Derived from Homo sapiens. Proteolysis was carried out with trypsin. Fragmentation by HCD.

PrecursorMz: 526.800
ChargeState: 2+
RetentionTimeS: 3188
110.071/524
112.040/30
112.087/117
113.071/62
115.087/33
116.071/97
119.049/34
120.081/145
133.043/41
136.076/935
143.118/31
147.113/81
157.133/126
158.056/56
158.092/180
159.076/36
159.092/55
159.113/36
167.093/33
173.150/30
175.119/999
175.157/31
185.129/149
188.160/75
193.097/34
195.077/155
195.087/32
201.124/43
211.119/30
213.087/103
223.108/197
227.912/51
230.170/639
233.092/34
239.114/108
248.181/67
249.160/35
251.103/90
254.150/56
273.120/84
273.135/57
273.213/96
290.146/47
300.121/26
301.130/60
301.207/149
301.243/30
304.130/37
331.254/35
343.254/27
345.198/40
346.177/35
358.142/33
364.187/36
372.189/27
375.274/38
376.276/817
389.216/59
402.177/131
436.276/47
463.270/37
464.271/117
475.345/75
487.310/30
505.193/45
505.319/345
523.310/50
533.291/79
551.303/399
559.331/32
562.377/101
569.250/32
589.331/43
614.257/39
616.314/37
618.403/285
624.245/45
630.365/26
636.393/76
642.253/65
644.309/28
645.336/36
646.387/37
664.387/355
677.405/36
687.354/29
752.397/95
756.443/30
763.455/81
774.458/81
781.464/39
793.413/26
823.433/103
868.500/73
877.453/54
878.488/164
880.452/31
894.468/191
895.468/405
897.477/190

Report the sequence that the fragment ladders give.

The precursor sits at m/z 526.800 with charge 2+, so the neutral mass is 1051.585 Da.

y-ion series, C-terminus onward, starting at 19.018 (water plus a proton):
y1 175.119: +156.101 = R
y2 290.146: +115.027 = D
y3 389.216: +99.070 = V
y5 589.331: +200.115 = a gap that could be L/I + S, or T + V
y6 752.397: +163.066 = Y
Remaining mass between the last y ion and MH+: 300.20 = A with the terminal +229.16

b series (read from the N-terminus; start 1.007, a proton):
b1 301.207: +300.200 = A with the terminal +229.16
b2 464.271: +163.064 = Y
b3 551.303: +87.032 = S
b4 664.387: +113.084 = L/I
b5 763.455: +99.068 = V
b6 878.488: +115.033 = D
From the last b ion to the whole peptide (MH+, less water): 156.09 = R

The matching sequence is (+229.16)-AYSLVDR, which has a calculated mass of 1051.586 Da. Note that the steps do not separate L from I.

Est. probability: 99%
Peak annotations: y1 175.119, y2 290.146, y3 389.216, y5 589.331, y6 752.397, b1 301.207, b2 464.271, b3 551.303, b4 664.387, b5 763.455, b6 878.488, y1-NH3 158.092, y2-NH3 273.120, y3-NH3 372.189, b3-H2O 533.291, a1 273.213, a2 436.276, a3 523.310, a4 636.393, int. YSL-H2O 346.177, int. YSL 364.187, imm. R-NH3 112.087, imm. Y 136.076, cleaved tag 230.170